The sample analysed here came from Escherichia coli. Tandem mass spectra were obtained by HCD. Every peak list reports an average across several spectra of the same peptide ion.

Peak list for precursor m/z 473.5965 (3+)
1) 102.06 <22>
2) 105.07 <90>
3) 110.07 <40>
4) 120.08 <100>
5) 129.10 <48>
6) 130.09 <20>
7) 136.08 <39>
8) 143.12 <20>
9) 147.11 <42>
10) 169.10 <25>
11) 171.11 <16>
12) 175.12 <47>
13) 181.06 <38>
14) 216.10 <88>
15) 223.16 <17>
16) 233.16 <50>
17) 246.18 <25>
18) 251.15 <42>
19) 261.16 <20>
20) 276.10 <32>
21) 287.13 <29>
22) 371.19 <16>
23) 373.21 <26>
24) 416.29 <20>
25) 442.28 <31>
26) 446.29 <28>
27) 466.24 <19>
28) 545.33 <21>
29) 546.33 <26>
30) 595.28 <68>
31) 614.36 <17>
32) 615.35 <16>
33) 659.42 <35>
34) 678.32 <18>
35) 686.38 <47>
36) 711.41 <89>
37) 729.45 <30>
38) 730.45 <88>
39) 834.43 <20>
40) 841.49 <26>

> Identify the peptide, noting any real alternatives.
HLSQEIPATPGIR (confident, 99%)

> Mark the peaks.
102.06 (immonium E), 110.07 (immonium H), 175.12 (y1), 223.16 (a2), 251.15 (b2), 371.19 (internal-QEI), 442.28 (y4), 466.24 (b4), 595.28 (b5), 614.36 (y6), 711.41 (y7)

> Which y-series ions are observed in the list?
y1, y4, y6 and y7.